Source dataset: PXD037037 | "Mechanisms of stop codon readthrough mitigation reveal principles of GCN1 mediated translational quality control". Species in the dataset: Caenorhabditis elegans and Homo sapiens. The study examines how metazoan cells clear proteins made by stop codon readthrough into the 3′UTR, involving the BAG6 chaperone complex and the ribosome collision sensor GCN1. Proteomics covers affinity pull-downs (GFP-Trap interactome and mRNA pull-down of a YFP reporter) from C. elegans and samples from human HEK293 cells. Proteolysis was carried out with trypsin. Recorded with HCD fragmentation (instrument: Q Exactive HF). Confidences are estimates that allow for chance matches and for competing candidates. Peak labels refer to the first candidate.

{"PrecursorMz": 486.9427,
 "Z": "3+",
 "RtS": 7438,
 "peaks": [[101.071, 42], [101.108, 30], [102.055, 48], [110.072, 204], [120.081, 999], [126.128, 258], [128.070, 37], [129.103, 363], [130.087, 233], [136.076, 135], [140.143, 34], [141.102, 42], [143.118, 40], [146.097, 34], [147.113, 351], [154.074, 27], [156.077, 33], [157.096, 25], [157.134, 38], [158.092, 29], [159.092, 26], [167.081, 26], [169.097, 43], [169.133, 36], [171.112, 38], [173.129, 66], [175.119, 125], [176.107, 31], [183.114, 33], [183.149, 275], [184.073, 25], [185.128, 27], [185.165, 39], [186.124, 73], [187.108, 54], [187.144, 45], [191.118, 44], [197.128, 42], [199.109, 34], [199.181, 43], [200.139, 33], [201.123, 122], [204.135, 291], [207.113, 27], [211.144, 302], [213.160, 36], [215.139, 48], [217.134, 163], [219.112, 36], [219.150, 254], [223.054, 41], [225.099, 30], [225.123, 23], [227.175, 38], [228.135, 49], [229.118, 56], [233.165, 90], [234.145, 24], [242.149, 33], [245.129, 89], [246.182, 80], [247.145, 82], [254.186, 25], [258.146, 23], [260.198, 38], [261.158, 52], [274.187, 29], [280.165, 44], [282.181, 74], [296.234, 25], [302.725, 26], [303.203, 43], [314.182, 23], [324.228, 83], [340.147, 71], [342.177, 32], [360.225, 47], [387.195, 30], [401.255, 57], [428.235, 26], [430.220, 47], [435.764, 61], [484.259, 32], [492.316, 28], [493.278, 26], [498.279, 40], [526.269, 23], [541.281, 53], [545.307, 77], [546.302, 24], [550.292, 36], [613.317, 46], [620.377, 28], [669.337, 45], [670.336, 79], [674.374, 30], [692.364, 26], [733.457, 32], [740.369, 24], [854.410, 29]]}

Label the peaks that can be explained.
y1 +K 147.113; y2 +V 246.182; y3^2+ +V 173.129; y4 +F 492.316; y5 +Q 620.377; y6 +L 733.457; y7^2+ +H 435.764; y8^2+ +N[Deamidated] 493.278; y9^2+ +N 550.292; b2 +VF 247.145; b3 +L 360.225; b8^2+ 484.259; y1-H2O 129.103; y1-NH3 130.087; a2 219.150; immonium Q 101.071; immonium K 101.108; immonium H 110.072; immonium F 120.081

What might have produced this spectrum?
VFLNN[Deamidated]HLQFVVK
Probability correct: 90%
Alternatives: VFLN[Deamidated]NHLQFVVK [10%]